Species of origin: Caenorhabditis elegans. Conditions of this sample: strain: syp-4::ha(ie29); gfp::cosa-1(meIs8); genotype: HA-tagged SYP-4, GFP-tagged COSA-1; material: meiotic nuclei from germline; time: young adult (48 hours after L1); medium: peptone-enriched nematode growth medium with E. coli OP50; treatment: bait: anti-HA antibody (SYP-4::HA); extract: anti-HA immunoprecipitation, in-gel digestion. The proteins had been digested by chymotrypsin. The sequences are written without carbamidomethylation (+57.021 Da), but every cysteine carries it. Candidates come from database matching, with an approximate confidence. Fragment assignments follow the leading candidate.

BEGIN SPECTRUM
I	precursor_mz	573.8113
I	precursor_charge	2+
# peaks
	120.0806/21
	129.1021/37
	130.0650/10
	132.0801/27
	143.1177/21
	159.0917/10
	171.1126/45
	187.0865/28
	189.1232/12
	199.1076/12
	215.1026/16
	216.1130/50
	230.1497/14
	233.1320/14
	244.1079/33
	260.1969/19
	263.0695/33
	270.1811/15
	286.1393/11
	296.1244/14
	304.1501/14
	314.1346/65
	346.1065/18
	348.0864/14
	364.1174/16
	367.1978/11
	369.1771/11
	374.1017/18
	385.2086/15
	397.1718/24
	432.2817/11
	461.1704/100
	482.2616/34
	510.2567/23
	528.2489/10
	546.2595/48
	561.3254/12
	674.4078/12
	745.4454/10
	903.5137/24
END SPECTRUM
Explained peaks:
m/z 159.0917: imm(W)
m/z 216.1130: a2
m/z 244.1079: b2
m/z 260.1969: y2
m/z 432.2817: y4
m/z 561.3254: y5
m/z 674.4078: y6
m/z 745.4454: y7
m/z 903.5137: y9
Call: GWGTAIEATKL
Probability correct: 0.99
Calculated monoisotopic mass: 1145.6081 Da
Mass error: -0.0 ppm
Bonds covered: 6 of 10
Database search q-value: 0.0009
Species: Caenorhabditis elegans
Measured neutral mass: 1145.608 Da